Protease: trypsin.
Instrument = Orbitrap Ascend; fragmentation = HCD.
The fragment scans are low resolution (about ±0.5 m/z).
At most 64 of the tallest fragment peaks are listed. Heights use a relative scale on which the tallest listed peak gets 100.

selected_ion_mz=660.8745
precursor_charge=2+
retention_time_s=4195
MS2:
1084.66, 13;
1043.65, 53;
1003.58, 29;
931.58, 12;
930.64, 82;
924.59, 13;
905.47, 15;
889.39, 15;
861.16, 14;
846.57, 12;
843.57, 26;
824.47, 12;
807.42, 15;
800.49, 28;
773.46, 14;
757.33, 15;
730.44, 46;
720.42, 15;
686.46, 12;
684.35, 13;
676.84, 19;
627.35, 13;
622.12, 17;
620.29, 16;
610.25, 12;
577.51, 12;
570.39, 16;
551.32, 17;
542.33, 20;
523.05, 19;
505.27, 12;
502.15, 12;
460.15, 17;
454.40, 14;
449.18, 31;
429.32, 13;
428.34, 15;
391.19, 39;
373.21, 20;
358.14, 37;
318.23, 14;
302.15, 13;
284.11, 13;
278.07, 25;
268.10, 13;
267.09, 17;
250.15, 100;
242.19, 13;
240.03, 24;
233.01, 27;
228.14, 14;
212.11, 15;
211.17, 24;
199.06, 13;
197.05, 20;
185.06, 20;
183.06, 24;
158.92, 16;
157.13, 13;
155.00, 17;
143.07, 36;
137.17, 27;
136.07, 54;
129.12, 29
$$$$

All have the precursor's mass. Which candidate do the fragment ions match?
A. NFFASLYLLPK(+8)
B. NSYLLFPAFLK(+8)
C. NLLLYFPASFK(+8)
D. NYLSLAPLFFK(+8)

D, NYLSLAPLFFK(+8).

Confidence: 99%
What each peak is:
a2: 250.15
y8: 930.64
immonium Y: 136.07
y9: 1043.65
y6: 730.44
b3: 391.19
y3: 449.18
y7: 843.57
b2: 278.07
b3-H2O: 373.21
b4-H2O: 460.15
y1: 155.00
y2-H2O: 284.11
y2: 302.15
y8 isotope: 931.58